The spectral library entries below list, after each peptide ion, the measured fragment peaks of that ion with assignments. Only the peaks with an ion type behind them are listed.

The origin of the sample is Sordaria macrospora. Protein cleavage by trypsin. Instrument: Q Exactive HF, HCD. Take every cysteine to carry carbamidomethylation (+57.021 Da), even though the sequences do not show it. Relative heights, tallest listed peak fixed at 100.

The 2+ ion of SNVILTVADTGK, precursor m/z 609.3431
> m/z = 86.097 | I = 18 | ann = immonium L/I
> m/z = 174.088 | I = 4 | ann = a2
> m/z = 185.056 | I = 6 | ann = b2-17
> m/z = 186.124 | I = 4 | ann = y2-18
> m/z = 202.083 | I = 100 | ann = b2
> m/z = 204.134 | I = 4 | ann = y2
> m/z = 213.161 | I = 4 | ann = int VI
> m/z = 301.151 | I = 47 | ann = b3
> m/z = 305.182 | I = 19 | ann = y3
> m/z = 414.237 | I = 4 | ann = b4
> m/z = 420.209 | I = 7 | ann = y4
> m/z = 491.248 | I = 17 | ann = y5
> m/z = 590.315 | I = 4 | ann = y6
> m/z = 691.366 | I = 26 | ann = y7
> m/z = 804.445 | I = 36 | ann = y8
> m/z = 917.530 | I = 15 | ann = y9
How sure: very strong